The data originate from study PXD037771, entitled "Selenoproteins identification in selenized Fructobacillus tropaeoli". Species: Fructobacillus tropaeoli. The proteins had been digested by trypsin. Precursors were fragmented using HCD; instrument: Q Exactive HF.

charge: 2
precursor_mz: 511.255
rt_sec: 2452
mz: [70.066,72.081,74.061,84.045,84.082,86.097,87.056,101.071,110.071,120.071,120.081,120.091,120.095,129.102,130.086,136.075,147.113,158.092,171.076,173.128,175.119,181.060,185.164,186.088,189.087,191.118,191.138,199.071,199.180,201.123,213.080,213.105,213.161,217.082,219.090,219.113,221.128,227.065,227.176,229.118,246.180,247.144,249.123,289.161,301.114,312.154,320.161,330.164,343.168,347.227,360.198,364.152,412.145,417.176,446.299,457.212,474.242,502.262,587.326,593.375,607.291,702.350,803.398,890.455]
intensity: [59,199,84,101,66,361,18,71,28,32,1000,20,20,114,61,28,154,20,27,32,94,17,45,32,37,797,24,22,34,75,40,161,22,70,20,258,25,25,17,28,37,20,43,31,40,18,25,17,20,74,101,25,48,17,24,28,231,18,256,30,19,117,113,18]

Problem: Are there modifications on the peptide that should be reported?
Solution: The answer is no.

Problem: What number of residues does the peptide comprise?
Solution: It contains 9 residues.

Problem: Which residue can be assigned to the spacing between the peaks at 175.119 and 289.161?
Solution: The gap amounts to 114.042; the matching residue is asparagine (N) at residue mass 114.043.

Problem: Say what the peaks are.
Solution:
* 120.081 = immonium F
* 191.118 = a2
* 86.097 = immonium L/I
* 219.113 = b2
* 587.326 = y5
* 474.242 = y4
* 702.350 = y6
* 803.398 = y7
* 360.198 = y3
* 175.119 = y1
* 74.061 = immonium T
* 201.123 = int DL-CO
* 217.082 = int TD
* 249.123 = int FT
* 189.087 = int TD-CO
* 186.088 = int NA
* 289.161 = y2
* 457.212 = y4-NH3
* 229.118 = int DL
* 221.128 = int FT-CO
* 320.161 = b3
* 364.152 = int FTD
* 199.071 = int TD-H2O
* 343.168 = y3-NH3
* 158.092 = y1-NH3
* 312.154 = int TDL-H2O
* 87.056 = immonium N
* 417.176 = b4-H2O
* 330.164 = int TDL

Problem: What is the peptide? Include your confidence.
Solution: AFTDLNANR, firm

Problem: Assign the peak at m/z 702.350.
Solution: The identity of the m/z 702.350 peak is y6: the last 6 residues (DLNANR), charge 1+.

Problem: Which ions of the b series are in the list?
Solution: b2 and b3.

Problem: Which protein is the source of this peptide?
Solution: Periplasmic component/domain (HisJ) (R53137_KAKDMLNK_00412, A0ABN9YQX9), residues 197 to 205 (other genes whose proteins hold it: 1).